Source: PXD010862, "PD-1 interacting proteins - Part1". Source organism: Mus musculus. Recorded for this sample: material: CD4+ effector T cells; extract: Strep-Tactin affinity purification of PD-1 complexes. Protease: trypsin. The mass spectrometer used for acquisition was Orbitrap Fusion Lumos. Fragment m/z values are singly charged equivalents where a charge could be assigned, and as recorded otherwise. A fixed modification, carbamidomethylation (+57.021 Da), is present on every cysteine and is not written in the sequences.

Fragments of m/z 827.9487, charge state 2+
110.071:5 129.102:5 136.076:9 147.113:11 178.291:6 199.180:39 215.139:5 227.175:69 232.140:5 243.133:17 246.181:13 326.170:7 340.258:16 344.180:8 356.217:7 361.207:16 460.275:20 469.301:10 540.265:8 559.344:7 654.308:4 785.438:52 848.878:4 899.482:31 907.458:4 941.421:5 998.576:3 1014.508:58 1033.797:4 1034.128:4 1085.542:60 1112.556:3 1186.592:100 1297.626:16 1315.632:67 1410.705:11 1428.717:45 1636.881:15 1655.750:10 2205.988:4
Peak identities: 147.113 is y1 +K, 246.181 is y2 +V, 361.207 is y3 +D, 460.275 is y4 +V, 559.344 is y5 +V, 785.438 is y7 +PE, 899.482 is y8 +N, 1014.508 is y9 +D, 1085.542 is y10 +A, 1186.592 is y11 +T, 1315.632 is y12 +E, 1428.717 is y13 +L, 227.175 is b2 +LL, 340.258 is b3 +L, 469.301 is b4 +E, 129.102 is y1-18, 344.180 is y3-17, 1297.626 is y12-18, 1410.705 is y13-18, 199.180 is a2, 215.139 is LE-28 internal, 243.133 is LE internal, 326.170 is PEV internal, 356.217 is LLE internal, 540.265 is PEVVD internal
Call: LLLETADNPEVVDVK (99%)
Modifications: none
Mass error: +0.2 ppm
Share of listed intensity explained: 89%
Bonds covered: 12 of 14
Source protein: Serine/threonine-protein phosphatase 6 regulatory ankyrin repeat subunit B (Ankrd44, B2RXR6)
Precursor neutral mass: 1653.883 Da